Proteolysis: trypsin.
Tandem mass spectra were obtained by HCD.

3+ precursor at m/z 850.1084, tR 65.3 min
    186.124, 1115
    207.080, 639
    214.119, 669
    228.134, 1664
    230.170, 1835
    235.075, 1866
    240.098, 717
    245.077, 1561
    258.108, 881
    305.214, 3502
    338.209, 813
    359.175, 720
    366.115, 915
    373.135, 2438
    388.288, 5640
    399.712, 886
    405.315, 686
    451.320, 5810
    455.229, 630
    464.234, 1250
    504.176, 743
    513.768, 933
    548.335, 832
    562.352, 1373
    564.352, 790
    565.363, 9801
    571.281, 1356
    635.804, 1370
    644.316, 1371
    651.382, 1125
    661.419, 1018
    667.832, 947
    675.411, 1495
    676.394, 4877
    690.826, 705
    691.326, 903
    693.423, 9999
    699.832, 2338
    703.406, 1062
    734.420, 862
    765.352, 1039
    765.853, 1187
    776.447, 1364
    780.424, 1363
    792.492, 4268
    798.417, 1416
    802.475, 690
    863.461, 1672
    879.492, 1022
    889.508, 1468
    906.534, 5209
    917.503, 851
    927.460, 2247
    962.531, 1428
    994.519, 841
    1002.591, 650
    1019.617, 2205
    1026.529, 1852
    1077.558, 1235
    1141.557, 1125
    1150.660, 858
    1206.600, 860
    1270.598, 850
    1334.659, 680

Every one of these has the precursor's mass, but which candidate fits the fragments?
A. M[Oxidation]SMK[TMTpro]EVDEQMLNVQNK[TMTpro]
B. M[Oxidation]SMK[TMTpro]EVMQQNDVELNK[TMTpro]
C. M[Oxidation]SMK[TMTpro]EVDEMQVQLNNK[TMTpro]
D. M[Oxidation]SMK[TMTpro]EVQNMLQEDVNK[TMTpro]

A.

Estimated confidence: confident
Labelled peaks:
- y1 +K[TMTpro], 451.320
- y2 +N, 565.363
- y3 +Q, 693.423
- y4 +V, 792.492
- y5 +N, 906.534
- y6 +L, 1019.617
- y7 +M, 1150.660
- b2 +M[Oxidation]S, 235.075
- b3 +M, 366.115
- b4 +K[TMTpro], 798.417
- b4^2+, 399.712
- b5 +E, 927.460
- b5^2+, 464.234
- b6 +V, 1026.529
- b6^2+, 513.768
- b7 +D, 1141.557
- b7^2+, 571.281
- b8 +E, 1270.598
- b8^2+, 635.804
- b9^2+ +Q, 699.832
- b10^2+ +M, 765.352
- y2-NH3, 548.335
- y3-H2O, 675.411
- y3-NH3, 676.394
- y5-NH3, 889.508
- y6-NH3, 1002.591
- b4-CH4SO, 734.420
- b5-CH4SO, 863.461
- b5-H2O^2+, 455.229
- b6-CH4SO, 962.531
- b7-CH4SO, 1077.558
- b8-CH4SO, 1206.600
- b9-CH4SO, 1334.659
- b9-H2O^2+, 690.826
- a2, 207.080
- NV-CO internal, 186.124
- NV internal, 214.119
- LN internal, 228.134
- EQ-H2O internal, 240.098
- DE internal, 245.077
- EQ internal, 258.108
- MLN internal, 359.175
- DEQ internal, 373.135
- DEQM internal, 504.176
- K[TMTpro]E internal, 562.352
- MK[TMTpro] internal, 564.352
- SMK[TMTpro] internal, 651.382
- K[TMTpro]EV internal, 661.419
- K[TMTpro]EVD internal, 776.447
- SMK[TMTpro]E internal, 780.424
- tag ion, 305.214
- b9-H2O^2+ 13C, 691.326
- b10^2+ 13C, 765.853